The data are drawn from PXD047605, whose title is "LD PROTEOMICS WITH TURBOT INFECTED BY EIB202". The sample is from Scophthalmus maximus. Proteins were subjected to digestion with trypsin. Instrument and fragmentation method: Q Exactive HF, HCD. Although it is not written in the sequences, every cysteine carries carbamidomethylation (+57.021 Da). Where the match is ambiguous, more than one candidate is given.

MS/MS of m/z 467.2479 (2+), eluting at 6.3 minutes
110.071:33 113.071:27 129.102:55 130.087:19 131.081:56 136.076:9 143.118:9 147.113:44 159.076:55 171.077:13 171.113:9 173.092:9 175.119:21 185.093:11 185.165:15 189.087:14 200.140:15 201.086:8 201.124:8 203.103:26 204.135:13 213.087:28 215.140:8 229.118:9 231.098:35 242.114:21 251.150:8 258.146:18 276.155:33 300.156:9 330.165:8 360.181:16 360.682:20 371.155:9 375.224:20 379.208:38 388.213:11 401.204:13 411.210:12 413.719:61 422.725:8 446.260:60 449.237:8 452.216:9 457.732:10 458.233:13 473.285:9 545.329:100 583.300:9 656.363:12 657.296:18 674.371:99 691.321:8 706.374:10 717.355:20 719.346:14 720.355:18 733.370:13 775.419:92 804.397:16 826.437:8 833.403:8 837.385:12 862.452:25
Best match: ASTEVAVEK [0.99]
Molecular formula: C39H68N10O16
Theoretical neutral mass: 932.4815 Da
Mass error: -0.2 ppm
Matched intensity: 66%
Residues whose order the peaks leave open: none
Labelled peaks:
110.071:33[unknown] 113.071:27[unknown] 129.102:55[y1-H2O+] 130.087:19[y1-NH3+] 131.081:56[a2+] 136.076:9[unknown] 143.118:9[internal VA-CO] 147.113:44[y1+] 159.076:55[b2+] 171.077:13[internal ST-H2O] 171.113:9[internal VA] 173.092:9[unknown] 175.119:21[unknown] 185.093:11[unknown] 185.165:15[unknown] 189.087:14[internal ST] 200.140:15[unknown] 201.086:8[unknown] 201.124:8[internal EV-CO] 203.103:26[internal TE-CO] 204.135:13[unknown] 213.087:28[internal TE-H2O] 215.140:8[unknown] 229.118:9[internal EV] 231.098:35[internal TE] 242.114:21[b3-H2O+] 251.150:8[unknown] 258.146:18[y2-H2O+] 276.155:33[y2+] 300.156:9[internal EVA] 330.165:8[internal TEV] 360.181:16[unknown] 360.682:20[unknown] 371.155:9[b4-H2O+] 375.224:20[y3+] 379.208:38[y7-H2O++] 388.213:11[y7++] 401.204:13[internal TEVA] 411.210:12[unknown] 413.719:61[unknown] 422.725:8[y8-H2O++] 446.260:60[y4+] 449.237:8[unknown] 452.216:9[unknown] 457.732:10[unknown] 458.233:13[unknown] 473.285:9[unknown] 545.329:100[y5+] 583.300:9[unknown] 656.363:12[y6-H2O+] 657.296:18[unknown] 674.371:99[y6+] 691.321:8[unknown] 706.374:10[unknown] 717.355:20[unknown] 719.346:14[unknown] 720.355:18[unknown] 733.370:13[unknown] 775.419:92[y7+] 804.397:16[unknown] 826.437:8[unknown] 833.403:8[unknown] 837.385:12[unknown] 862.452:25[y8+]